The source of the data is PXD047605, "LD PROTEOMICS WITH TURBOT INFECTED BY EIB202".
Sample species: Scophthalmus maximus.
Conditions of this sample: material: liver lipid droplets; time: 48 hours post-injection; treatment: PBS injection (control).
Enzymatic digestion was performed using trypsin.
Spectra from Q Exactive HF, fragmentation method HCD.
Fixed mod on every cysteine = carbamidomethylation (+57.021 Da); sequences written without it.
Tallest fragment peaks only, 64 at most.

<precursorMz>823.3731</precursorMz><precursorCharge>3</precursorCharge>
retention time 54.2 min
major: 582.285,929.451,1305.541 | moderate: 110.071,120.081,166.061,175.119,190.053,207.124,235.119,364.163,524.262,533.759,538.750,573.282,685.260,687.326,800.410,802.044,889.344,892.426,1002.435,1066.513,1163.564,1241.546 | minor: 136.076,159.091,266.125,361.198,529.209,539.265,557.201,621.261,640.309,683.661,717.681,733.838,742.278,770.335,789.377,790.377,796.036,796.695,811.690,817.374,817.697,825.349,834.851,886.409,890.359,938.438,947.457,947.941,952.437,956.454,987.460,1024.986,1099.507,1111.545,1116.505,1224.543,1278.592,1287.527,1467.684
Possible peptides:
- [Acetyl]-M[Oxidation]ETHQGFLSTDPHELYYWR	confident, 99%
Modified residues: acetylation on the N-terminus and oxidation on M1 | Calculated mass: 2467.0903 Da | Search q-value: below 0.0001 | From protein: Bifunctional UDP-N-acetylglucosamine 2-epimerase/N-acetylmannosamine kinase (SMAX5B_007359, A0A2U9BP59) | Precursor neutral mass: 2467.097 Da
Fragment annotation: y1 = 175.119 | y2 = 361.198 | y3 = 524.262 | y4 = 687.326 | y5 = 800.410 | y6 = 929.451 | y7 = 1066.513 | y7²⁺ = 533.759 | y8 = 1163.564 | y8²⁺ = 582.285 | y9 = 1278.592 | y11²⁺ = 733.838 | y12²⁺ = 790.377 | y14²⁺ = 892.426 | y15²⁺ = 956.454 | y16²⁺ = 1024.986 | y16³⁺ = 683.661 | b1 = 190.053 | b4 = 557.201 | b5 = 685.260 | b6 = 742.278 | b7 = 889.344 | b8 = 1002.435 | b11 = 1305.541 | b13²⁺ = 770.335 | b14²⁺ = 834.851 | y8-H2O²⁺ = 573.282 | y15-H2O²⁺ = 947.457 | y15-NH3²⁺ = 947.941 | b5-CH4SO = 621.261 | b7-CH4SO = 825.349 | b8-CH4SO = 938.438 | b11-CH4SO = 1241.546 | b11-H2O = 1287.527 | a4 = 529.209 | precursor-H2O³⁺ = 817.374 | precursor-NH3³⁺ = 817.697 | PH-CO internal = 207.124 | PH internal = 235.119 | HQ internal = 266.125 | PHE internal = 364.163 | PHELY internal = 640.309 | imm. H = 110.071 | imm. F = 120.081 | imm. Y = 136.076 | imm. W = 159.091
Likely co-fragmented peptide: LAFEHLQTGNIM[Oxidation]FYQEDLER, charge 3, m/z 824.06; its peaks: y6 = 789.377 | y7 = 952.437 | y8 = 1099.507 | b10 = 1111.545